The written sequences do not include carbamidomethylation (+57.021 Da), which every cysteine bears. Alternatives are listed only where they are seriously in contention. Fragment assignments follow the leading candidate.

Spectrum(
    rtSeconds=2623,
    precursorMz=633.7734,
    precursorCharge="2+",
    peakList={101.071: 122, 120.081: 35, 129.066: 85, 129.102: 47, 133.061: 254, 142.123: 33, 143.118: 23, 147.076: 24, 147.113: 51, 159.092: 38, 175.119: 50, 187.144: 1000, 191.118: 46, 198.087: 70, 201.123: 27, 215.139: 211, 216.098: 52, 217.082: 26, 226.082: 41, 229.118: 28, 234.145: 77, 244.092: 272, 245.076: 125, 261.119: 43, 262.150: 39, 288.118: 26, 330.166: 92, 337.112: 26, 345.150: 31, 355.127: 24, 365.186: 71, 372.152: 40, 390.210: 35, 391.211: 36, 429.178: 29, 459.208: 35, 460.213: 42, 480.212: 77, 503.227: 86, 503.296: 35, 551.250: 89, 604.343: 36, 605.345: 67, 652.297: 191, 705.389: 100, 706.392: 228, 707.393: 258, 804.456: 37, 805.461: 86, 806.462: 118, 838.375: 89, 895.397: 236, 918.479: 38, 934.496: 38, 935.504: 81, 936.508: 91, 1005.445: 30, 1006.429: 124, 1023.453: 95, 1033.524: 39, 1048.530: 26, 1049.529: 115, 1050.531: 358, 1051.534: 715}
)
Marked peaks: 147.113 -> y1 | 234.145 -> y2 | 365.186 -> y3 | 480.212 -> y4 | 551.250 -> y5 | 652.297 -> y6 | 838.375 -> y7 | 895.397 -> y8 | 1023.453 -> y9 | 244.092 -> b2 | 372.152 -> b3 | 429.178 -> b4 | 129.102 -> y1-H2O | 1005.445 -> y9-H2O | 1006.429 -> y9-NH3 | 503.227 -> y9-H2O++ | 226.082 -> b2-H2O | 355.127 -> b3-NH3 | 216.098 -> a2 | 288.118 -> internal TAD | 101.071 -> imm Q | 159.092 -> imm W
Putative peptide: DQQGWTADMSK (secure)
Modified residues: none; Molecular formula: C52H79N15O20S; Share of listed intensity explained: 28%; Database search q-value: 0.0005

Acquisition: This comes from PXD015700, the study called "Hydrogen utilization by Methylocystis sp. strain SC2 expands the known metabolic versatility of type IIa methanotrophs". The specimen is from Methylocystis hydrogenophila. Experimental condition: strain: SC2; material: cells. Proteins were cut into peptides with trypsin. Acquisition was done on Q Exactive.